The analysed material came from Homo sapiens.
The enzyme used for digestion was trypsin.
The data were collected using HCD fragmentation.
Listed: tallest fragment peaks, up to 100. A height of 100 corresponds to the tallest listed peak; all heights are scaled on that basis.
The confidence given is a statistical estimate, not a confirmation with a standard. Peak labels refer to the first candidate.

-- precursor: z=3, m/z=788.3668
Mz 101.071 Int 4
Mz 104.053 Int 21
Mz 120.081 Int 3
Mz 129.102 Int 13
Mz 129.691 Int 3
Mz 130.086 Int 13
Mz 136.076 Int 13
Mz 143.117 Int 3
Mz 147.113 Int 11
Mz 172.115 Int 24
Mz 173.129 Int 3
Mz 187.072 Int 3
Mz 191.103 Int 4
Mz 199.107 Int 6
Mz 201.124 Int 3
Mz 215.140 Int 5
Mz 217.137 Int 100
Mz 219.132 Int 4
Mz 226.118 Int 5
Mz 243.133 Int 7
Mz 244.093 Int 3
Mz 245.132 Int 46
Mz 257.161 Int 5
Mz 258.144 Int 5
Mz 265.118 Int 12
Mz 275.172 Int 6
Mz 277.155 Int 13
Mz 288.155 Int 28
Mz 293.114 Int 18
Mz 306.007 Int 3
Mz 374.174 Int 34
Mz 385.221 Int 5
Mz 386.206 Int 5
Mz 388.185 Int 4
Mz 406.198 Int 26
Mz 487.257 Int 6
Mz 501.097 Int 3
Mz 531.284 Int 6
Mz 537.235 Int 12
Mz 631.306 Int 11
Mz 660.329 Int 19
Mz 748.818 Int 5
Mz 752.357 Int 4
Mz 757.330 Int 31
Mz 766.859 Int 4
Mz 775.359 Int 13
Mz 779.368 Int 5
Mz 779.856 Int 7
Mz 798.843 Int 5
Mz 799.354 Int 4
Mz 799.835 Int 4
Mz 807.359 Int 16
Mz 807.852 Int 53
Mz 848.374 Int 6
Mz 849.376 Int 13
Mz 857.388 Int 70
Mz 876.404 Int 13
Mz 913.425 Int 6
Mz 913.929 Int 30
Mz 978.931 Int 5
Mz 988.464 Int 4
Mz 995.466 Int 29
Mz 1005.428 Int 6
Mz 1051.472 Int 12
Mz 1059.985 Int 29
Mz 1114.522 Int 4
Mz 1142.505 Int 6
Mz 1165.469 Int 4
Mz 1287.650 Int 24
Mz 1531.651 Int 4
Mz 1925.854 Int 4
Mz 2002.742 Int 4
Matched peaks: y1 +K (147.113), y2 +Q (275.172), y4 +QQ (531.284), y5 +E (660.329), y6 +N[Deamidated] (775.359), y6++ (388.185), y7 +T (876.404), y9 +HE (1142.505), y13++ (757.330), y14++ +T (807.852), y15++ +V (857.388), y16++ +L (913.929), y17++ +Y (995.466), y18++ +E (1059.985), b2 +ML (245.132), b3 +E (374.174), b4 +Y (537.235), y1-H2O (129.102), y1-NH3 (130.086), y2-H2O (257.161), y2-NH3 (258.144), y3-H2O (385.221), y3-NH3 (386.206), y13-NH3++ (748.818), y14-H2O++ (798.843), y15-H2O++ (848.374), y18-NH3++ (1051.472), a2 (217.137), VT-CO internal (173.129), VT internal (201.124), LE-CO internal (215.140), LE internal (243.133), EY-CO internal (265.118), YL internal (277.155), EY internal (293.114), LEY internal (406.198), immonium Q (101.071), immonium M (104.053), immonium Y (136.076)
Best hit: MLEYLVTGGQEHETN[Deamidated]EQQQK
Posterior probability: 99%
Competing matches: -
Molecular formula: C99H155N27O38S | Mass error: +1.6 ppm | Intensity explained: 75% | Backbone bonds with an ion: 13 of 19 | Protein match: Large neutral amino acids transporter small subunit 3 (SLC43A1, O75387) | Protein positions: 328-347 | Protein's organism: Homo sapiens | Neutral mass: 2362.079 Da | Residues the ladder does not order: M1-L2, G8-E11, H12-E13